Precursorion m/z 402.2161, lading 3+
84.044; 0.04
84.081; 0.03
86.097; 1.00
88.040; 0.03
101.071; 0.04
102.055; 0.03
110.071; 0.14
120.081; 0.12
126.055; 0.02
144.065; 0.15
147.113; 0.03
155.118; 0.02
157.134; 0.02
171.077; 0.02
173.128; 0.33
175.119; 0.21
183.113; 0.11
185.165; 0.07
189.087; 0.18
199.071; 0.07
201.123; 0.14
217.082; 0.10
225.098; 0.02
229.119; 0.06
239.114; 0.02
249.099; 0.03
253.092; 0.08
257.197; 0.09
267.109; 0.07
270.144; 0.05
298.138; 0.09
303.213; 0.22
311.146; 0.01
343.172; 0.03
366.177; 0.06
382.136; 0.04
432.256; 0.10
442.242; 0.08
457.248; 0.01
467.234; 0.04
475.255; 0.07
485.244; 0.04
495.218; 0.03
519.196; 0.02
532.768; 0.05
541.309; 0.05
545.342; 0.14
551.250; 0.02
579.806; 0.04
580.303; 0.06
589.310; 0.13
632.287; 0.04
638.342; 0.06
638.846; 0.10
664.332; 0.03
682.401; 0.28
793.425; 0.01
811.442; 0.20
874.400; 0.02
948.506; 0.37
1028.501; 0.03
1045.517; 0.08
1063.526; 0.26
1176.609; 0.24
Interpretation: ARDVVIEM[Oxidation]QK
Estimated confidence: 0.95
Chemical formula: C50H89N15O17S | Error: -1.4 ppm | Backbone bonds with an ion: 5 of 9 | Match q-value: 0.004 | Protein: TFIID subunit TAF5 NTD2 domain-containing protein (SMACR_04450, A0A8S8ZYJ8) | Residues: 351-360 | Protein's organism: Sordaria macrospora | Stretches of unproven order: A1-D3, E7-Q9
Ions assigned:
84.044; 0.04 [immonium E-18]
84.081; 0.03 [immonium K-17]
86.097; 1.00 [immonium L/I]
88.040; 0.03 [immonium D]
101.071; 0.04 [immonium Q]
102.055; 0.03 [immonium E]
110.071; 0.14 [?]
120.081; 0.12 [?]
126.055; 0.02 [?]
144.065; 0.15 [?]
147.113; 0.03 [y1]
155.118; 0.02 [?]
157.134; 0.02 [?]
171.077; 0.02 [?]
173.128; 0.33 [?]
175.119; 0.21 [?]
183.113; 0.11 [?]
185.165; 0.07 [?]
189.087; 0.18 [?]
199.071; 0.07 [?]
201.123; 0.14 [?]
217.082; 0.10 [?]
225.098; 0.02 [?]
229.119; 0.06 [?]
239.114; 0.02 [?]
249.099; 0.03 [?]
253.092; 0.08 [?]
257.197; 0.09 [?]
267.109; 0.07 [?]
270.144; 0.05 [?]
298.138; 0.09 [?]
303.213; 0.22 [?]
311.146; 0.01 [?]
343.172; 0.03 [b3]
366.177; 0.06 [?]
382.136; 0.04 [?]
432.256; 0.10 [?]
442.242; 0.08 [b4]
457.248; 0.01 [?]
467.234; 0.04 [?]
475.255; 0.07 [?]
485.244; 0.04 [?]
495.218; 0.03 [?]
519.196; 0.02 [?]
532.768; 0.05 [?]
541.309; 0.05 [b5]
545.342; 0.14 [?]
551.250; 0.02 [y4]
579.806; 0.04 [?]
580.303; 0.06 [?]
589.310; 0.13 [?]
632.287; 0.04 [?]
638.342; 0.06 [?]
638.846; 0.10 [?]
664.332; 0.03 [y5]
682.401; 0.28 [?]
793.425; 0.01 [?]
811.442; 0.20 [?]
874.400; 0.02 [?]
948.506; 0.37 [?]
1028.501; 0.03 [?]
1045.517; 0.08 [?]
1063.526; 0.26 [?]
1176.609; 0.24 [?]

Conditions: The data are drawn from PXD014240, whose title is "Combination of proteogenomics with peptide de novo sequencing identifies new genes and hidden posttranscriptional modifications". The sample was prepared from Sordaria macrospora. Recorded for this sample: strain: R19027 (wild type); genotype: wild type; genome: PRJNA391581; material: mycelium; time: 7 days; medium: BMM liquid medium; method: trypsin digestion, pH 8. Protease: trypsin.